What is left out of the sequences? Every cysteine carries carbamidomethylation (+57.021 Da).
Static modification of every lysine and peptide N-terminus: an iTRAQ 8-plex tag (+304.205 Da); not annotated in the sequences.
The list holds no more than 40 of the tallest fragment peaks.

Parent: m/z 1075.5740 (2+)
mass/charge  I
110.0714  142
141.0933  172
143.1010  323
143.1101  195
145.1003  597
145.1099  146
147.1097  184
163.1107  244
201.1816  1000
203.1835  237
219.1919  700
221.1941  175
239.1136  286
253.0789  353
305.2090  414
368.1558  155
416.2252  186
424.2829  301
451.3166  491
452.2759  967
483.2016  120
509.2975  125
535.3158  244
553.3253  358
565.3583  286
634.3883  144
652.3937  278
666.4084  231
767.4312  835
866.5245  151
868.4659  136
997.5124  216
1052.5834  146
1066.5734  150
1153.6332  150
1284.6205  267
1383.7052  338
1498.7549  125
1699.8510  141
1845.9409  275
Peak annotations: y1 451.32, y2 565.36, y3 666.41, y5 866.52, y7 1052.58, y8 1153.63, y11 1498.75, b1 452.28, b2 553.33, b3 652.39, b4 767.43, b5 868.47, b6 997.51, b9 1284.62, b10 1383.71, b13 1699.85, b2-H2O 535.32, b3-H2O 634.39, a1 424.28, prec-H2O++ 1066.57, tag ion 305.21
Putative peptide: FTVDTETGEVTTNK
Assignment confidence: 99%
Could also be: -
PTMs: only the fixed ones; Precursor mass error: -1.4 ppm; Explained intensity: 53%; Cleavages seen: 12 of 13; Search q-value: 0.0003; Source protein: Cj-cadherin (C7M84_005469, A0A3R7SUQ8); Residues: 498-511; Organism: Penaeus vannamei; Precursor neutral mass: 2149.133 Da; Residues whose order the peaks leave open: G8-E9

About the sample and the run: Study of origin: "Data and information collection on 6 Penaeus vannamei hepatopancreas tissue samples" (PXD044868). The origin of the sample is Penaeus vannamei. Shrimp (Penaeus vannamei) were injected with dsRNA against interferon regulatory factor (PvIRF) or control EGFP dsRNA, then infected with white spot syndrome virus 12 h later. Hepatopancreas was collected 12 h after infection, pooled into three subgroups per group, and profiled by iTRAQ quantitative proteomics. Experimental condition: material: hepatopancreas; treatment: white spot syndrome virus infection; time: 12 h post infection. The proteins underwent trypsin digestion. Analysis was carried out on Q Exactive HF.